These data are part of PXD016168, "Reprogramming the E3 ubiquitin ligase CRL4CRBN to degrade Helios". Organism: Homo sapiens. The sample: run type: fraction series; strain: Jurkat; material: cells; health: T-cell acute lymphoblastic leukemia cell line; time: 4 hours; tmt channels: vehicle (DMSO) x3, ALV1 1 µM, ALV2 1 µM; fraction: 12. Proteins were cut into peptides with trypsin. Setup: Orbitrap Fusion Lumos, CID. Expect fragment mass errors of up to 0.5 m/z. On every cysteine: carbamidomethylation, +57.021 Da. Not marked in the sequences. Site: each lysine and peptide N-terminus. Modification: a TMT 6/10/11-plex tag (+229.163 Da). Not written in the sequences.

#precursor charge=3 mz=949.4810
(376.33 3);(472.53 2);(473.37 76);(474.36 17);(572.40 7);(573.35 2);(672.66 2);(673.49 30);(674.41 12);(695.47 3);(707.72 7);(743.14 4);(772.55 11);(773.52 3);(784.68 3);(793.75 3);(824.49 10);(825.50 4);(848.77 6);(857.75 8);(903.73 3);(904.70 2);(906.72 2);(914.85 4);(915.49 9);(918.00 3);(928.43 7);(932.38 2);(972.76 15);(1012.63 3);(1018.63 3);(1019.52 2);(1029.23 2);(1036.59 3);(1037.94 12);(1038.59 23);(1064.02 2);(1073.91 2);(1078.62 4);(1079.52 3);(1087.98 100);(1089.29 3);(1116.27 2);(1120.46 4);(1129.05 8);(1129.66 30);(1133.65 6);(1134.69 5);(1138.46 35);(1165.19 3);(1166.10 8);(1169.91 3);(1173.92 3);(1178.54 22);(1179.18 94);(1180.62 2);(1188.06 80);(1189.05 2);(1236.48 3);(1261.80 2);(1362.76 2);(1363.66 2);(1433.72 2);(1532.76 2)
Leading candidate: QSHLEPDTFEATQDDMVTVPK (99%)
Formula: C118[13C]8H198N28[15N]2O42S; Calculated monoisotopic mass: 2845.4210 Da; Bonds covered: 13 of 20; Source protein: SH2 domain-containing protein 3C (SH2D3C, Q8N5H7); Residues: 42-62; Stretches of unproven order: Q1-L4, P6-D7, T8-E10, T12-Q13
Annotated peaks: 376.33 is y1 | 473.37 is y2 | 474.36 is y2 isotope | 572.40 is y3 | 573.35 is y3 isotope | 673.49 is y4 | 674.41 is y4 isotope | 695.47 is b4 | 743.14 is b11++ | 772.55 is y5 | 773.52 is y5 isotope | 824.49 is b5 | 825.50 is b5 isotope | 903.73 is y6 | 904.70 is y6 isotope | 972.76 is b15++ | 1018.63 is y7 | 1036.59 is b7 | 1037.94 is b16++ | 1078.62 is b17-H2O++ | 1087.98 is b17++ | 1129.05 is b18-H2O++ | 1133.65 is y8 | 1134.69 is y8 isotope | 1138.46 is b18++ | 1178.54 is b19-H2O++ | 1362.76 is y10 | 1433.72 is y11